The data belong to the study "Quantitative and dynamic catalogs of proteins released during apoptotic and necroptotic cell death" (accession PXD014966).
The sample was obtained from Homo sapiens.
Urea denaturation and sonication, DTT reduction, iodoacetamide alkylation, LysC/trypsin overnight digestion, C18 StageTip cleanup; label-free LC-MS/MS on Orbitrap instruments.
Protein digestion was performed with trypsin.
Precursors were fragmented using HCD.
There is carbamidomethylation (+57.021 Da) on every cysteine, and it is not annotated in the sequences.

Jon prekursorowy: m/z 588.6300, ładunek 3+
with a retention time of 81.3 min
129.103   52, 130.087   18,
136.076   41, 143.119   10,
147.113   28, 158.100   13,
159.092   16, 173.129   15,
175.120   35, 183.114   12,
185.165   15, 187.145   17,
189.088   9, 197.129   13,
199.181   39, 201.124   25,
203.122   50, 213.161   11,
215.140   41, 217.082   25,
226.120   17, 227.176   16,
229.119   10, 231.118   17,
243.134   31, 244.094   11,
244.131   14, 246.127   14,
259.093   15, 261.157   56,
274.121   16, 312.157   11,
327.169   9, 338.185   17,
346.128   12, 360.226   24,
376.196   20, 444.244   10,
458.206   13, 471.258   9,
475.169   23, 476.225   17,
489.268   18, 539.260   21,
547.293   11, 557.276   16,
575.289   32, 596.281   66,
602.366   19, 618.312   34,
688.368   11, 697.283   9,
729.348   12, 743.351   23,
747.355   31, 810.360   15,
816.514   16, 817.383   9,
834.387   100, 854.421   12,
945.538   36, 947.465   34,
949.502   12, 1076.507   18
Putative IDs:
#1 MGSSLVIEISEEEVNK, 99%
Formula: C74H126N18O29S; Monoisotopic mass: 1762.8659 Da; Mass error: +1.3 ppm; Matched intensity: 40%; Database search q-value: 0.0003; Protein: Structural maintenance of chromosomes protein 4 (SMC4, Q9NTJ3); Precursor neutral mass: 1762.868 Da; Residues whose order the peaks leave open: M1-V6
Peak labels:
129.103  y1-H2O
130.087  y1-NH3
147.113  y1
244.131  y2-NH3
261.157  y2
346.128  internal SEE
360.226  y3
458.206  b5-H2O
471.258  y4-H2O
475.169  internal SEEE
489.268  y4
547.293  a6
557.276  b6-H2O
575.289  b6
618.312  y5
688.368  b7
729.348  y6-H2O
747.355  y6
834.387  y7
947.465  y8
1076.507  y9